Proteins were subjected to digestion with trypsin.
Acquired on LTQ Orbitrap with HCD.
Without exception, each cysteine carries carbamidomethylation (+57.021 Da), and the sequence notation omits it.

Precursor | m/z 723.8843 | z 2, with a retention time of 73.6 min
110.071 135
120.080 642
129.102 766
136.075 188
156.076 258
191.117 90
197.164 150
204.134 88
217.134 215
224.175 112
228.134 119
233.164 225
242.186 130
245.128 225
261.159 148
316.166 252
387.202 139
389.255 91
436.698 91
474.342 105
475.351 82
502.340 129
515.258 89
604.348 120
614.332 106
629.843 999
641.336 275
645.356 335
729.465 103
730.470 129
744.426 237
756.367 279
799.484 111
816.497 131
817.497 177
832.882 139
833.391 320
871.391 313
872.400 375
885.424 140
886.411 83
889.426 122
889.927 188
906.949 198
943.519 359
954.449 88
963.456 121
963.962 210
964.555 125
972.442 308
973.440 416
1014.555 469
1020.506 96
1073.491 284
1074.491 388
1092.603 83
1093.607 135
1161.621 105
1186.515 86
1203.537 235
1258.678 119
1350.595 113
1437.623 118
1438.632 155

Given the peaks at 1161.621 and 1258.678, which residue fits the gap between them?
gap=97.057; residue=proline (P); residue mass=97.053

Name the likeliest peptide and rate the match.
STPFAAQVAAEVAGK
Probability: 0.99

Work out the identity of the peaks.
imm(F) 120.080 | y1-H2O 129.102 | y2 204.134 | int. VAG 228.134 | int. PFA 316.166 | int. PFAA 387.202 | int. PFAAQ 515.258 | int. PFAAQV 614.332 | y13^2 629.843 | y7 645.356 | y8 744.426 | y10 943.519 | y11 1014.555 | y12 1161.621 | y13 1258.678

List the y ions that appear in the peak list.
y2, y7, y8, y10, y11, y12 and y13.

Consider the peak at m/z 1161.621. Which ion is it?
Peak m/z 1161.621 -> y12: the last 12 residues (FAAQVAAEVAGK), charge 1+.